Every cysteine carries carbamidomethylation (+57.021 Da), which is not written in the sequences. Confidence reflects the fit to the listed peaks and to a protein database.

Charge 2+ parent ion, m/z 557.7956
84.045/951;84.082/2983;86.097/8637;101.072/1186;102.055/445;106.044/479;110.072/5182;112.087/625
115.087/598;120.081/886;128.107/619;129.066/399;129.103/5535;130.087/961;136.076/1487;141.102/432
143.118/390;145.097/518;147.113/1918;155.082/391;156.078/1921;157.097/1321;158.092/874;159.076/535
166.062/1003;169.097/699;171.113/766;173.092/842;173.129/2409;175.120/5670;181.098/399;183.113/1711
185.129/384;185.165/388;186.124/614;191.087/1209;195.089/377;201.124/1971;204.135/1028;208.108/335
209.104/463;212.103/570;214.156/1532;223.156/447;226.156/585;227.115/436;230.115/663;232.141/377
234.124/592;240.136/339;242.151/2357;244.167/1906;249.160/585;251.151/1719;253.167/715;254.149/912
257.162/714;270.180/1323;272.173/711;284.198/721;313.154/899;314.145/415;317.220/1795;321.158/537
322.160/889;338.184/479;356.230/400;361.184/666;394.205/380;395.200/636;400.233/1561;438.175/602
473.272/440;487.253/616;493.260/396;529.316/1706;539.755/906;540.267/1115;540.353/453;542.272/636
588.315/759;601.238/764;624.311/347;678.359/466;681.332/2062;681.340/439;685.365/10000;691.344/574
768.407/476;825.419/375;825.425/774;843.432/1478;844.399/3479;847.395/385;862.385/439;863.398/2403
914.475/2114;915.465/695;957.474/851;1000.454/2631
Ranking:
1. VTAGTPSTPAGR [0.99]
Modified residues: none | Formula: C46H79N15O17 | Calculated mass: 1113.5778 Da | Share of listed intensity explained: 28% | Bond coverage: 7 of 11 | From protein: Integral membrane protein (SRIMR7_01225, A0ABY3YS44) | Species: Streptomyces rimosus | Observed mass: 1113.577 Da | Order not shown by the fragments: V1-T2, G4-T5, S7-T8, P9-A10
Peak annotations: {"imm R-NH3": 112.087, "y(1)-NH3": 158.092, "a(2)": 173.129, "y(1)": 175.120, "b(2)-H2O": 183.113, "b(2)": 201.124, "int TAG-H2O": 212.103, "int TAG": 230.115, "y(2)": 232.141, "a(3)": 244.167, "b(3)-H2O": 254.149, "y(4)": 400.233, "y(6)": 588.315, "y(7)": 685.365, "y(8)-H2O": 768.407, "y(9)-H2O": 825.419, "y(9)": 843.432, "y(10)": 914.475}

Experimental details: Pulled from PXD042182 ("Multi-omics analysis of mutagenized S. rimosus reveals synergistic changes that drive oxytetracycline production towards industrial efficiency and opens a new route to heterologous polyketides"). The sample is from Streptomyces rimosus subsp. rimosus. Conditions of this sample: material: cells. The proteins had been digested by trypsin. The peptides were measured on Q Exactive HF. Fragment peaks have been charge-reduced to 1+ wherever their charge could be determined.